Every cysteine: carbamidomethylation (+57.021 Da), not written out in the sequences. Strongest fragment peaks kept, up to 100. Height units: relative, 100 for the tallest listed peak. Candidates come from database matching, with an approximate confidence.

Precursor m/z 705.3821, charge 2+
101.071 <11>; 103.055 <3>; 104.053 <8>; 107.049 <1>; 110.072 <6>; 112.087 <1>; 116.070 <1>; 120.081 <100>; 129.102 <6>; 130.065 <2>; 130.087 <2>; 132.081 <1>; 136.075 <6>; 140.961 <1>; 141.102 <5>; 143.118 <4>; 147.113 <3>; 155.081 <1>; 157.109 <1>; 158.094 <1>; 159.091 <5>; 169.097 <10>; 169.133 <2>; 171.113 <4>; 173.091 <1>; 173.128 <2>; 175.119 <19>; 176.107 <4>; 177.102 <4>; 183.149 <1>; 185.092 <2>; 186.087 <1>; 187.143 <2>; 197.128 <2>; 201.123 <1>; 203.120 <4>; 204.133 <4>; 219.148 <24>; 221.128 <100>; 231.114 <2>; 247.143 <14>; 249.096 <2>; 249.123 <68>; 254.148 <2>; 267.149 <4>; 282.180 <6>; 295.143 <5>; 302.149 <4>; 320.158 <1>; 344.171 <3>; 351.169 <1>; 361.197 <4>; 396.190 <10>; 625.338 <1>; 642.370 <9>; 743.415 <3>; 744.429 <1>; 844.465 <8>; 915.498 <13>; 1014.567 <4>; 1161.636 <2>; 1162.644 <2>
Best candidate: TFFVATTPALWR [99%]
Mods: none; Precursor mass error: -0.5 ppm; Backbone bonds with an ion: 8 of 11; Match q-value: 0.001; Source protein: Copper oxidase (EHO51_20020, A0A3G8MDN6); Position in protein: 172-183; Precursor neutral mass: 1408.750 Da
Peaks accounted for: 175.119 is y1, 361.197 is y2, 642.370 is y5, 743.415 is y6, 844.465 is y7, 915.498 is y8, 1014.567 is y9, 1161.636 is y10, 249.123 is b2, 396.190 is b3, 157.109 is y1-H2O, 158.094 is y1-NH3, 344.171 is y2-NH3, 625.338 is y5-NH3, 231.114 is b2-H2O, 221.128 is a2, 141.102 is internal PA-CO, 143.118 is internal VA-CO, 155.081 is internal AT-H2O, 169.097 is internal PA, 171.113 is internal VA, 173.091 is internal AT, 219.148 is internal FV-CO, 247.143 is internal FV, 267.149 is internal FF-CO, 282.180 is internal PAL, 295.143 is internal FF, 112.087 is R-NH3 immonium, 120.081 is F immonium, 159.091 is W immonium, 1162.644 is y10 iso1

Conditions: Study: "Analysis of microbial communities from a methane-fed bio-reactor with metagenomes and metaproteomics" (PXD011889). Microbial communities from a methane-fed bioreactor using selenate as the electron acceptor were studied to link community members to methane oxidation and selenate reduction. Metagenomes from biological replicates served as the protein database for metaproteomic detection of expressed proteins. Sample conditions: organism: bioreactor microbial community (Methylocystis, Pseudoxanthomonas, Meiothermus); treatment: methane with selenate as electron acceptor. Proteins were digested with trypsin. MS/MS on Q Exactive Plus, fragmentation by HCD.